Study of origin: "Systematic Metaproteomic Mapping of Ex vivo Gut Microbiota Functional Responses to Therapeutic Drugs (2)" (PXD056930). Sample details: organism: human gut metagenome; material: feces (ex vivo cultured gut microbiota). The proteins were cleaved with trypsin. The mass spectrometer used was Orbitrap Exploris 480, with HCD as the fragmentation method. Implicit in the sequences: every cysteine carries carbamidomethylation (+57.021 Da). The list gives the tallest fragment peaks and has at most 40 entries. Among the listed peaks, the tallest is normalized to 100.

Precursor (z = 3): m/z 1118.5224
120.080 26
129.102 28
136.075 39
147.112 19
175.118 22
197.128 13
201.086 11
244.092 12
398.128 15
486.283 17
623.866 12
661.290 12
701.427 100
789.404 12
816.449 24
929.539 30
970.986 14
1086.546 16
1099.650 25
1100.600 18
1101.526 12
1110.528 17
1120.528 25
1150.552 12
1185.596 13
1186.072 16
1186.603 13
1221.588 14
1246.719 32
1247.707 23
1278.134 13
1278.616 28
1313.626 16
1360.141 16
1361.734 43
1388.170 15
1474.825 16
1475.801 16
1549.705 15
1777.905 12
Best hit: AGDGNYGYNAATEEYGN[Deamidated]MIDFGILDPTKVTR, 0.80
Precursor neutral mass: 3352.545 Da
Matched peaks:
701.43,y6+
1361.73,y12+
136.08,imm Y
1246.72,y11+
929.54,y8+
1278.62,y23++
120.08,imm F
1099.65,y10+
816.45,y7+
175.12,y1+
1474.83,y13+
1360.14,y24++
1186.07,y21++
398.13,b5-NH3+
1221.59,y22++
970.99,y17++
1777.91,y16+
1150.55,y20++
623.87,y11++
244.09,b3+